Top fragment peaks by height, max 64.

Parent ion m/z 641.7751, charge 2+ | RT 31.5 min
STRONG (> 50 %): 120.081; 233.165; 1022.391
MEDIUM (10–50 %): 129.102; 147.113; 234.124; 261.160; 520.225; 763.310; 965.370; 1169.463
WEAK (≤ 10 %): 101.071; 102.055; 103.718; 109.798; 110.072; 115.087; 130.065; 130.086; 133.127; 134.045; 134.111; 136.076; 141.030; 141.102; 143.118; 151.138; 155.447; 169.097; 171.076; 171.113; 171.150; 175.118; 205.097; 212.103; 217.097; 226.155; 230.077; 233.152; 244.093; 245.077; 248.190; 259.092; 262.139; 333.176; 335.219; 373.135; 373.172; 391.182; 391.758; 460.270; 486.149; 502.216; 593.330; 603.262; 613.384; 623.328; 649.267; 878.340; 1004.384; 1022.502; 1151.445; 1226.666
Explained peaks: 102.055 (imm(E)), 120.081 (imm(F)), 129.102 (y1-H2O), 130.086 (y1-NH3), 147.113 (y1), 205.097 (int FG), 230.077 (int DN), 233.165 (a2), 244.093 (int NE), 245.077 (int ED), 259.092 (int EE), 261.160 (b2), 262.139 (y2), 373.135 (int NEE), 373.172 (y3-H2O), 391.182 (y3), 502.216 (y4-H2O), 520.225 (y4), 649.267 (y5), 763.310 (y6), 878.340 (y7), 965.370 (y8), 1004.384 (b9-NH3), 1022.391 (y9), 1151.445 (y10-H2O), 1169.463 (y10)
Call: LFGSDNEEEDK
How sure: confident, 99%
Molecular formula: C53H79N13O24 | Precursor error: -0.3 ppm | Cleavages seen: 10 of 10 | Neutral mass: 1281.536 Da | Order not shown by the fragments: none

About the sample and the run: The sample under study is from Homo sapiens. Experimental condition: material: T lymphocyte nuclei; extract: TiO2 phosphopeptide enrichment; silac mix: resting vs IL-2 stimulated 5 min. Fragmentation mode: HCD.